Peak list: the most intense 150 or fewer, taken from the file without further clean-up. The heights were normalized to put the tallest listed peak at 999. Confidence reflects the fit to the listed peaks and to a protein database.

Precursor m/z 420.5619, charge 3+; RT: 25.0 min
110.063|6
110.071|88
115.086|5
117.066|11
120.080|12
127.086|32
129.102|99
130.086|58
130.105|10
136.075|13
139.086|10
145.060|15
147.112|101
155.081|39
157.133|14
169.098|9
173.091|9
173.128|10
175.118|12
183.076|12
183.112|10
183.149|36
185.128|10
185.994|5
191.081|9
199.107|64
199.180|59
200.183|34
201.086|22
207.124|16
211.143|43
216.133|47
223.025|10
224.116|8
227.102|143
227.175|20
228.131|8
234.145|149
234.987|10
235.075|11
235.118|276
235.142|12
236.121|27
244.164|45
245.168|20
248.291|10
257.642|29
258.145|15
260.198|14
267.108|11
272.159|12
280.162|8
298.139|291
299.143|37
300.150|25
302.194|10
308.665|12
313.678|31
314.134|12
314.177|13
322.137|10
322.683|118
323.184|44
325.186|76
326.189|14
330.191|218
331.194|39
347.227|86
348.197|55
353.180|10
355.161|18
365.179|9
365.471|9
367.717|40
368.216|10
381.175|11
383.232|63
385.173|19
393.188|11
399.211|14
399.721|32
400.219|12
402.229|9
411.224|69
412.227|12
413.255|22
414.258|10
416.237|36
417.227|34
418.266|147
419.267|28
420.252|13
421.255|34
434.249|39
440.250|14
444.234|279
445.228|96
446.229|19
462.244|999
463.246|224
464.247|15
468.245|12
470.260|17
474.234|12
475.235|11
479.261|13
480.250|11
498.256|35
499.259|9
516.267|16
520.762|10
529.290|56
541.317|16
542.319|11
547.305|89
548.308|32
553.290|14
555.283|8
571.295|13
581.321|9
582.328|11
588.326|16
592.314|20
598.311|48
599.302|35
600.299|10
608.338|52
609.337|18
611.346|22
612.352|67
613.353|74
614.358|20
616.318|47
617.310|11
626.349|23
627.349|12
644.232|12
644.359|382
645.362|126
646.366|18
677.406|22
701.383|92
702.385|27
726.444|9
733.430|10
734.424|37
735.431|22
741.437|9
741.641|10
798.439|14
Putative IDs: {"HPLNPGPEALSK": "99%"}
Mods: none; Molecular formula: C56H90N16O17; Calculated mass: 1258.6670 Da; Mass error: -2.5 ppm; Order not fixed by the main ion series: H1-P2, L3-N4
Fragment matches: 147.112 y1; 234.145 y2; 347.227 y3; 418.266 y4; 547.305 y5; 644.359 y6; 322.683 y6 2+; 701.383 y7; 798.439 y8; 399.721 y8 2+; 235.118 b2; 462.244 b4; 616.318 b6; 308.665 b6 2+; 129.102 y1-H2O; 130.086 y1-NH3; 216.133 y2-H2O; 529.290 y5-H2O; 626.349 y6-H2O; 313.678 y6-H2O 2+; 553.290 y11-NH3 2+; 330.191 b3-H2O; 444.234 b4-H2O; 598.311 b6-H2O; 300.150 b6-NH3 2+; 207.124 a2; 434.249 a4; 588.326 a6; 127.086 PG-CO internal; 155.081 PG internal; 157.133 AL-CO internal; 173.091 EA-CO internal; 183.076 EA-H2O internal; 183.149 PL-CO internal; 185.128 AL internal; 199.107 PE-CO internal; 201.086 EA internal; 211.143 PL internal; 227.102 PE internal; 272.159 ALS internal; 298.139 PEA internal; 325.186 PLN internal; 355.161 GPEA internal; 381.175 PGPE internal; 411.224 PEAL internal; 479.261 PLNPG internal; 498.256 PEALS internal; 110.071 imm H; 130.105 y1-H2O 13C; 236.121 b2 13C; 299.143 PEA internal 13C; 314.177 y6-H2O 2+ 13C; 323.184 y6 2+ 13C; 326.189 PLN internal 13C; 331.194 b3-H2O 13C; 400.219 y8 2+ 13C; 412.227 PEAL internal 13C; 419.267 y4 13C; 463.246 b4 13C; 464.247 b4 13C2; 499.259 PEALS internal 13C; 548.308 y5 13C; 627.349 y6-H2O 13C; 645.362 y6 13C; 646.366 y6 13C2; 702.385 y7 13C

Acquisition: Experimental condition: run type: standard. The spectra were recorded with HCD fragmentation. Origin: chemical peptide synthesis.